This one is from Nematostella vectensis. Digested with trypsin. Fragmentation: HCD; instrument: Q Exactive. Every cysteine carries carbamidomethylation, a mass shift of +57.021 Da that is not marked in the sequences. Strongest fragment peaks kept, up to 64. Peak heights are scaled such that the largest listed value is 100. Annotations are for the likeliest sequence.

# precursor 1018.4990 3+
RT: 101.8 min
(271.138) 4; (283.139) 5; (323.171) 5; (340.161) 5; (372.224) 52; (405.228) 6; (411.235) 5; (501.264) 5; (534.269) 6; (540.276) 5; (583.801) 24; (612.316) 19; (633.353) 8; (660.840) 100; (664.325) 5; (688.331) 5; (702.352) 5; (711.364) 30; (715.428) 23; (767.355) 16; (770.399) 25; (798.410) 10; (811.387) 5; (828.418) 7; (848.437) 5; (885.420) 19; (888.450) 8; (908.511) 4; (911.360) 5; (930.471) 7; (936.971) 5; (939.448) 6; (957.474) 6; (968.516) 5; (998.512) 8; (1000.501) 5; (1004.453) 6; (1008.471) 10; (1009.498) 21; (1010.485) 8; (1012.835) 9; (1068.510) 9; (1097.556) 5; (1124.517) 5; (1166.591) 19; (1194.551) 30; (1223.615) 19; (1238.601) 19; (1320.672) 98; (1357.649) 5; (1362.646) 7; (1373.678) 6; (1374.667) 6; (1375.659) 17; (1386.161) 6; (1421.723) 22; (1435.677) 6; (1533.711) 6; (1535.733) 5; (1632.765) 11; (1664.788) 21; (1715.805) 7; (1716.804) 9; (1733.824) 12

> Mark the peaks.
405.228 y3; 534.269 y4; 770.399 y6; 885.420 y7; 998.512 y8; 1166.591 y10; 583.801 y10 2+; 1223.615 y11; 612.316 y11 2+; 1320.672 y12; 660.840 y12 2+; 1421.723 y13; 711.364 y13 2+; 930.471 y18 2+; 848.437 b8; 1008.471 b9; 1194.551 b10; 1362.646 b12; 1533.711 b14; 767.355 b14 2+; 1632.765 b15; 1733.824 b16; 1374.667 b26 2+; 702.352 y13-H2O 2+; 1715.805 b16-H2O; 1716.804 b16-NH3; 1012.835 prec-NH3 3+; 271.138 internal-NGV; 283.139 internal-PAN; 323.171 internal-PGPA; 340.161 internal-PANG; 540.276 internal-PANGVT

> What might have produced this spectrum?
AIVGPWSHCWPANGVTPGPAIDHVEVMR
Chance of being right: 99%

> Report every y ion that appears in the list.
y3, y4, y6, y7, y8, y10, y11, y12, y13 and y18.

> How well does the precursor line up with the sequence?
Referenced to the computed m/z of 1018.5006, the error is -1.6 ppm.